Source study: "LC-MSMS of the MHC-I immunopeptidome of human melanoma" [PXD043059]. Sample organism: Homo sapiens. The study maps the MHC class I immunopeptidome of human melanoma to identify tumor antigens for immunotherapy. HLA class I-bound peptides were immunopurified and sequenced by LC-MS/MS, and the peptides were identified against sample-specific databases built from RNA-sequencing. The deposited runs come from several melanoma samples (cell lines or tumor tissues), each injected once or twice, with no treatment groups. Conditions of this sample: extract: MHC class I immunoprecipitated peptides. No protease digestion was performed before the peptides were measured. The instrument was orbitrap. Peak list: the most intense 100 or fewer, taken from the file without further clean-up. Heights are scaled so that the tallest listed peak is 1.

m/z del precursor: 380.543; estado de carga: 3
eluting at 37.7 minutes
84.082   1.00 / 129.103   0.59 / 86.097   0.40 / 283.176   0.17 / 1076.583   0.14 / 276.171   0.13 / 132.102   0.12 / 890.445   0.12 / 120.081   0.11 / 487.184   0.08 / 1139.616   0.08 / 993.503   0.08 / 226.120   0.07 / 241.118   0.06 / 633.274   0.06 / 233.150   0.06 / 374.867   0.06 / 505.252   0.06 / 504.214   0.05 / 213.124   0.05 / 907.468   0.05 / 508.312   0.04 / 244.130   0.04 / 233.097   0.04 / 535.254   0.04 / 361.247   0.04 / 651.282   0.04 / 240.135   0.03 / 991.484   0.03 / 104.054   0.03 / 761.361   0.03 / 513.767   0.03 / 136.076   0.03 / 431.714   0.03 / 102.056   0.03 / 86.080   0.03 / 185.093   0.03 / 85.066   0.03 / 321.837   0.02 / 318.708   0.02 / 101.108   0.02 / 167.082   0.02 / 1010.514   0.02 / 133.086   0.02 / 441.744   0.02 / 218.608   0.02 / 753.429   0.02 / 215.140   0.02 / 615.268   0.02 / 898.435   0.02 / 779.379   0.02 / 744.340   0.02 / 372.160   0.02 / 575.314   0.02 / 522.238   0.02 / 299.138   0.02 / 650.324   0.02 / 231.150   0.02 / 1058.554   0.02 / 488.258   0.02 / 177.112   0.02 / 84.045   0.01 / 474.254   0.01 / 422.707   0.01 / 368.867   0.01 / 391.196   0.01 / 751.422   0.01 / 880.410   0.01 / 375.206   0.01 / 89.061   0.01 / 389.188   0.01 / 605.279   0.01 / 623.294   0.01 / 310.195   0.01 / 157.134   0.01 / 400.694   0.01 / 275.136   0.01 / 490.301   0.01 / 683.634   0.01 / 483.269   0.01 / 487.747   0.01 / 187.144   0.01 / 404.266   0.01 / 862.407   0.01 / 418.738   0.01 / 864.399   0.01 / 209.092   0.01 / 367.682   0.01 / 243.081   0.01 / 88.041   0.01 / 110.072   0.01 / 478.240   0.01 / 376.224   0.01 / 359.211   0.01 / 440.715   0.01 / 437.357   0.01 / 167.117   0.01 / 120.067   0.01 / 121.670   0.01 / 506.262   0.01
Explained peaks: 132.102 y1 | 233.150 y2 | 361.247 y3 | 508.312 y4 | 318.708 y5++ | 751.422 y6 | 376.224 y6++ | 441.744 y7++ | 506.262 y8++ | 389.188 b3 | 504.214 b4 | 779.379 b6 | 907.468 b7 | 215.140 y2-H2O | 490.301 y4-H2O | 310.195 y5-NH3++ | 993.503 y8-H2O | 240.135 b2-H2O | 241.118 b2-NH3 | 372.160 b3-NH3 | 487.184 b4-NH3 | 761.361 b6-H2O | 890.445 b7-NH3 | 991.484 b8-NH3 | 101.108 a1 | 374.867 precursor-NH3+++ | 1139.616 precursor | 391.196 internal-DKF | 404.266 internal-KFK | 522.238 internal-MDKF | 84.045 immonium E-H2O | 84.082 immonium K-NH3 | 86.097 immonium L/I | 88.041 immonium D | 102.056 immonium E | 104.054 immonium M | 120.081 immonium F
First choice: KEMDKFKTL - 99%
Elemental formula: C51H86N12O15S; Monoisotopic mass: 1138.6056 Da; Intensity explained: 56%; Cleavages seen: 8 of 8; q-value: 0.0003; Protein match: DNA-dependent protein kinase catalytic subunit (PRKDC, P78527); Precursor neutral mass: 1138.607 Da; Order not fixed by the main ion series: none